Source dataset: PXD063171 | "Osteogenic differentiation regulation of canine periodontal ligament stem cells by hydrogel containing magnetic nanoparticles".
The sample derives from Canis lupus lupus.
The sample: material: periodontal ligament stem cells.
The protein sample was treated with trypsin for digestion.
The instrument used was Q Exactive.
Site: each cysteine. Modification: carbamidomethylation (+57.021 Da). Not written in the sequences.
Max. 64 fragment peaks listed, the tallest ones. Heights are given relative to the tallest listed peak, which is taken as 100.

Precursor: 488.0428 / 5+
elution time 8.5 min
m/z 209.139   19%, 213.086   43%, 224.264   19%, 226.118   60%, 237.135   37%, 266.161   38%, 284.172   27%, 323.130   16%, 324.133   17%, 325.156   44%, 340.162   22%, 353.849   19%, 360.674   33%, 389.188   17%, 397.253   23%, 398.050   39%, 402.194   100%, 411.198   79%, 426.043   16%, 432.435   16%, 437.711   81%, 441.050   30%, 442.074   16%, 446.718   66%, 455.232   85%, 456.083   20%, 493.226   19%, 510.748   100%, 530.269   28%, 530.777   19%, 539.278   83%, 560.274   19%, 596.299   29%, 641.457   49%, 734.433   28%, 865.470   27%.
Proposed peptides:
* HVSTHSATAQPQNPDMTHVIHK (99%)
Elemental formula: C103H162N34O33S; Mass error: +0.5 ppm; Matched intensity: 70%; Backbone bonds with an ion: 12 of 21; Measured neutral mass: 2435.178 Da
Interpreted peaks: 209.139 a2, 213.086 internal-PD, 226.118 internal-QP, 237.135 b2, 266.161 y2-H2O, 284.172 y2, 325.156 b6^2, 340.162 internal-PQN, 360.674 b7^2, 397.253 y3, 402.194 b8-H2O^2, 411.198 b8^2, 437.711 b9-H2O^2, 446.718 b9^2, 510.748 b10^2, 530.269 y9-H2O^2, 539.278 y9^2, 596.299 y10^2, 734.433 y6, 865.470 y7